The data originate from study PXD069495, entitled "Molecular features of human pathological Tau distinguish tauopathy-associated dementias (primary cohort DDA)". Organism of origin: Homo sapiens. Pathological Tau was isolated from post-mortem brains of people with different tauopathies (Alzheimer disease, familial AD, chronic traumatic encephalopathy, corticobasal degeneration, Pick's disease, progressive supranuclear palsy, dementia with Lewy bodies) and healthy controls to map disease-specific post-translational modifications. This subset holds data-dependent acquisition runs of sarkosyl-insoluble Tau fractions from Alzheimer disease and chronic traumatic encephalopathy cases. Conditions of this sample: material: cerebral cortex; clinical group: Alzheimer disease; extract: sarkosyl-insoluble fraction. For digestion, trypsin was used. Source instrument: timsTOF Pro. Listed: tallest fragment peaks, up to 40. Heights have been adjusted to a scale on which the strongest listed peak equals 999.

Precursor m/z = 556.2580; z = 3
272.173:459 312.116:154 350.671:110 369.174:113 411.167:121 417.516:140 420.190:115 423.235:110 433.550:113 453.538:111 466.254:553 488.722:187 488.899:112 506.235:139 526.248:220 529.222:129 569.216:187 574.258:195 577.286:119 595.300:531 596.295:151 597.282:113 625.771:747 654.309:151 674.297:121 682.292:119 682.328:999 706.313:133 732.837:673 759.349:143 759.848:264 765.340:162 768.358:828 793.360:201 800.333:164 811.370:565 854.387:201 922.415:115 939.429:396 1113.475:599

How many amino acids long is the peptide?
Residues: 14.

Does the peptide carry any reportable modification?
Yes, the following: propionamide on C6.

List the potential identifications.
MATLHC[Propionamide]QESEGHPR, very strong, 99%

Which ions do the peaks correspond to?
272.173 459 y2
312.116 154 internal HC[Propionamide]
350.671 110 ?
369.174 113 ?
411.167 121 ?
417.516 140 ?
420.190 115 ?
423.235 110 internal ATLH
433.550 113 ?
453.538 111 ?
466.254 553 y4
488.722 187 ?
488.899 112 ?
506.235 139 ?
526.248 220 internal TLHC[Propionamide]
529.222 129 ?
569.216 187 internal HC[Propionamide]QE
574.258 195 ?
577.286 119 y5-H2O
595.300 531 y5
596.295 151 ?
597.282 113 ?
625.771 747 y10++
654.309 151 ?
674.297 121 ?
682.292 119 ?
682.328 999 y6
706.313 133 ?
732.837 673 y12++
759.349 143 y13-H2O++
759.848 264 y13-NH3++
765.340 162 ?
768.358 828 y13++
793.360 201 y7-H2O
800.333 164 ?
811.370 565 y7
854.387 201 ?
922.415 115 ?
939.429 396 y8
1113.475 599 y9

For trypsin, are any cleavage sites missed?
Missed cleavages: none.